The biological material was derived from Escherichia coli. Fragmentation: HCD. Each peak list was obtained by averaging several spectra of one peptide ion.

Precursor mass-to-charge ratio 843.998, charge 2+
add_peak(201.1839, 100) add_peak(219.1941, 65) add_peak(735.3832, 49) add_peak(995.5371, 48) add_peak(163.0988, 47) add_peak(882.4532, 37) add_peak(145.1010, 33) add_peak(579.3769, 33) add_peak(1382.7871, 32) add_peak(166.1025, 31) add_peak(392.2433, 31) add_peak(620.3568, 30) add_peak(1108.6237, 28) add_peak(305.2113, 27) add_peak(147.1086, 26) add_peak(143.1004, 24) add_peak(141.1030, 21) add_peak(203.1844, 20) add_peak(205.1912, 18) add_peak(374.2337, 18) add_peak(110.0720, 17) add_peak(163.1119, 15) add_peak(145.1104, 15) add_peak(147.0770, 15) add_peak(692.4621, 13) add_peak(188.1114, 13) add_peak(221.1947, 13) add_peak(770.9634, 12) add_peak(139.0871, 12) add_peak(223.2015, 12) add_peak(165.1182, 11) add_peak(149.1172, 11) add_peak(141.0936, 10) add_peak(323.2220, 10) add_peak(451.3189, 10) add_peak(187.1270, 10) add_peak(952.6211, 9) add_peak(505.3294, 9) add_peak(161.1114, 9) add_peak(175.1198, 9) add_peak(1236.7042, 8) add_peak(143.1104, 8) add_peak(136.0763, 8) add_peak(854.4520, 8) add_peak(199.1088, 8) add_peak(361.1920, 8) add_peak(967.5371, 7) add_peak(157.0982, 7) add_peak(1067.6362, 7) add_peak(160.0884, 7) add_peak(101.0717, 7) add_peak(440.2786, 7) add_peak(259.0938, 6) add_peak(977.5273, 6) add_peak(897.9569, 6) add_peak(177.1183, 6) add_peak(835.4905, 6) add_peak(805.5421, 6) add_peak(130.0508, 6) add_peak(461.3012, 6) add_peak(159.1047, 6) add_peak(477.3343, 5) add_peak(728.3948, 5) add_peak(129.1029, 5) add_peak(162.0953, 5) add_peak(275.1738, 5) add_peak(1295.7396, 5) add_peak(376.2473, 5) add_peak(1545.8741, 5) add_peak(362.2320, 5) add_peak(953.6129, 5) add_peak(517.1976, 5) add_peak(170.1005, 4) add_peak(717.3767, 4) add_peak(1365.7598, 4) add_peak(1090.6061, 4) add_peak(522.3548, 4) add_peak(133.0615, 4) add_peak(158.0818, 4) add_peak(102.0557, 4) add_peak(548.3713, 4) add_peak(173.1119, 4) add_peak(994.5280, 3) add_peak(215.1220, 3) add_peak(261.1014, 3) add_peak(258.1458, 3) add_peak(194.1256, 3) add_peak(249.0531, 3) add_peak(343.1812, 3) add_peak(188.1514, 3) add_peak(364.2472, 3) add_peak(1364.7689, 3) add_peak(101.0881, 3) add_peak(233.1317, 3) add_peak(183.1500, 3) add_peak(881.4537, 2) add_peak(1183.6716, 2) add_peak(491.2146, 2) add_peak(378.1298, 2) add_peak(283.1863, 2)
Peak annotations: 735.3832 [b4] | 995.5371 [b6] | 882.4532 [b5] | 579.3769 [y2] | 392.2433 [b1] | 620.3568 [b3] | 1108.6237 [b7] | 305.2113 [tag ion] | 147.0770 [y1] | 692.4621 [y3] | 770.9634 [b8^2+] | 952.6211 [y5] | 505.3294 [b2] | 854.4520 [a5] | 967.5371 [a6] | 1067.6362 [y6] | 101.0717 [Imm-Q] | 977.5273 [b6-H2O] | 835.4905 [precursor-NH3^2+] | 805.5421 [y4] | 130.0508 [y1-NH3] | 477.3343 [a2] | 953.6129 [y5 M+1] | 717.3767 [b4-H2O] | 1090.6061 [b7-H2O] | 364.2472 [a1] | 491.2146 [internal-LDDF] | 378.1298 [internal-DDF]
Proposed peptide: (+304.21)-SLDDFLIK(+304.21)Q
Confidence: 99%
Molecular formula: C63[13C]14H127N17[15N]2O22
Backbone bonds with an ion: 8 of 8
Organism: Escherichia coli